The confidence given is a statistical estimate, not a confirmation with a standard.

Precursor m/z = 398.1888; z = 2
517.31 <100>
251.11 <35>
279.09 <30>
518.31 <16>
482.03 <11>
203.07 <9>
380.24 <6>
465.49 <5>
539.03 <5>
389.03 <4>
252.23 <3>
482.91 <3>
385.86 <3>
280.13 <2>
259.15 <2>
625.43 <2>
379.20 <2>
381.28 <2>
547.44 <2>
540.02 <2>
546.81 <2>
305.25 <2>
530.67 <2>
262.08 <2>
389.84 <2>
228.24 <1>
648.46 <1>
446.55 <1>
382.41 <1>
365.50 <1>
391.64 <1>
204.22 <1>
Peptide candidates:
1. FMPDTGK (95%)
Modifications: none
Elemental formula: C35H54N8O11S
Calculated monoisotopic mass: 794.3633 Da
Error: -0.3 ppm
Explained intensity: 71%
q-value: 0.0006
Order not shown by the fragments: F1-M2, P3-K7
Labelled peaks:
517.31 <100> (y5)
251.11 <35> (a2)
279.09 <30> (b2)
518.31 <16> (y5 13C)
482.03 <11> (unknown)
203.07 <9> (unknown)
380.24 <6> (unknown)
465.49 <5> (unknown)
539.03 <5> (unknown)
389.03 <4> (unknown)
252.23 <3> (unknown)
482.91 <3> (unknown)
385.86 <3> (unknown)
280.13 <2> (unknown)
259.15 <2> (y5²⁺)
625.43 <2> (unknown)
379.20 <2> (unknown)
381.28 <2> (unknown)
547.44 <2> (unknown)
540.02 <2> (unknown)
546.81 <2> (unknown)
305.25 <2> (unknown)
530.67 <2> (unknown)
262.08 <2> (unknown)
389.84 <2> (unknown)
228.24 <1> (unknown)
648.46 <1> (unknown)
446.55 <1> (unknown)
382.41 <1> (unknown)
365.50 <1> (unknown)
391.64 <1> (unknown)
204.22 <1> (unknown)

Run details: Sample from Clostridioides difficile 050-P50-2011. Digestion enzyme: trypsin. Note that the data were acquired on LTQ Orbitrap Elite with CID fragmentation. MS2 resolution: low (0.5 m/z tolerance).